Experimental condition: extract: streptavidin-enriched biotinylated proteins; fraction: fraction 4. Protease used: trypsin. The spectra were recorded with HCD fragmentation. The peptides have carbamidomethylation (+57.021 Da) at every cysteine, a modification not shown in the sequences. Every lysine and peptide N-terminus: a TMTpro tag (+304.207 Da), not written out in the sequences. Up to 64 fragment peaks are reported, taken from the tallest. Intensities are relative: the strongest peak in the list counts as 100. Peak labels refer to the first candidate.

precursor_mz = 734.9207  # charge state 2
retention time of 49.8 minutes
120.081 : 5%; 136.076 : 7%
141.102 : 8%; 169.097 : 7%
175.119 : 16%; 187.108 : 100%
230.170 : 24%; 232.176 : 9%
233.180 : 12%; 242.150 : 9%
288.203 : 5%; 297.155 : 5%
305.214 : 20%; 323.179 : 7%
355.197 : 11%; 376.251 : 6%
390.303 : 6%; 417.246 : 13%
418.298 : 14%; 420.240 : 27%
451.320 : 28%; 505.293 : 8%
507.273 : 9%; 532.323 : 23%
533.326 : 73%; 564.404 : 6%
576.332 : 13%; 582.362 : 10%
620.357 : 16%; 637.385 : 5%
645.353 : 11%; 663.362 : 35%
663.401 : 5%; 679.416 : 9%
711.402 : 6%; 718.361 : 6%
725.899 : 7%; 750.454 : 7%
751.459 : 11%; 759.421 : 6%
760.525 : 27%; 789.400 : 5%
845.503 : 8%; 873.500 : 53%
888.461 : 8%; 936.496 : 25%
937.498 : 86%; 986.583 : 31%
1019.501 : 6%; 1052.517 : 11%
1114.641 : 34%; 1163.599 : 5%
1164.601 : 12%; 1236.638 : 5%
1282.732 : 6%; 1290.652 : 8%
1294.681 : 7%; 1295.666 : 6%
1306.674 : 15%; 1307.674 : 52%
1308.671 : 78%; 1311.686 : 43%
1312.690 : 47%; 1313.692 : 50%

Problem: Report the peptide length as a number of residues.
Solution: 12 residues.

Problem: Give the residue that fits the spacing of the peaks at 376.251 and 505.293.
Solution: A difference of 129.042 is observed; it matches glutamate (E), residue mass 129.043.

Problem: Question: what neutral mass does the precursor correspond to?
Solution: Neutral mass = 2 × (m/z − 1.00728) = 1467.827 Da.

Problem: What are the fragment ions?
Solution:
187.108  y2
873.500  b6
663.362  b4
1114.641  b8
986.583  b7
305.214  intact tag
576.332  b3
355.197  y4
645.353  b4-H2O
505.293  b2
845.503  a6
169.097  y2-H2O
376.251  b1
1282.732  b10
297.155  internal QPA

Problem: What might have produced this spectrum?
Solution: AEASPIIQPAPA, probability 0.99

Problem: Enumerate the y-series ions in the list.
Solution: y2 and y4.

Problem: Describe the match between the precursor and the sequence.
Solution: Calculation gives m/z 734.9202, hence an error of +0.7 ppm.

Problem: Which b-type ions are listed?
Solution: b1, b2, b3, b4, b6, b7, b8 and b10.

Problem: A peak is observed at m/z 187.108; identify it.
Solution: The identity of the m/z 187.108 peak is y2: the last 2 residues (PA), charge 1+.